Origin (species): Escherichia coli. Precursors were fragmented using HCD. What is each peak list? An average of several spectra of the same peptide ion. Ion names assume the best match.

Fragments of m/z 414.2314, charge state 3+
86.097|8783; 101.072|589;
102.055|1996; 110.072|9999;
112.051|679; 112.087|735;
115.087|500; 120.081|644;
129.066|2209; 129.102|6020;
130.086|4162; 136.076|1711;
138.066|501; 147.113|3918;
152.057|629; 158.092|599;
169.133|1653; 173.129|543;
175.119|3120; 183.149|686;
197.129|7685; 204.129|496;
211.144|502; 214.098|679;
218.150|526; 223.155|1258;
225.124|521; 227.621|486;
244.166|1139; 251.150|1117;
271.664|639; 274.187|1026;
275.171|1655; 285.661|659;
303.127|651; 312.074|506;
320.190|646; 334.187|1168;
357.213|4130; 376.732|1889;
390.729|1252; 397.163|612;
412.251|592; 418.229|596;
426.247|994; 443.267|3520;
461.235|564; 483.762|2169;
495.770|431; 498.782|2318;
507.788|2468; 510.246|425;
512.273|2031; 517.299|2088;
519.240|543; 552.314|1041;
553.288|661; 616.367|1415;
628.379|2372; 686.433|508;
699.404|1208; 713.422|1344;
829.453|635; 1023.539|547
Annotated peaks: 86.097 [immonium L/I], 101.072 [internal GA-CO], 110.072 [immonium H], 112.087 [immonium R-NH3], 129.066 [internal GA], 129.102 [y1-H2O], 130.086 [y1-NH3], 136.076 [immonium Y], 147.113 [y1], 183.149 [internal PL-CO], 204.129 [b3^2+], 211.144 [internal PL], 218.150 [y2], 223.155 [a2], 251.150 [b2], 275.171 [y3], 285.661 [b4^2+], 334.187 [b5^2+], 390.729 [b6^2+], 426.247 [b7^2+], 461.235 [y5], 483.762 [b8^2+], 495.770 [y9^2+], 512.273 [b9^2+], 552.314 [y10^2+], 553.288 [b4-NH3], 1023.539 [b9]
Best candidate: HIRYPLADGAK
Confidence: very strong
Theoretical neutral mass: 1239.6724 Da | Order not fixed by the main ion series: none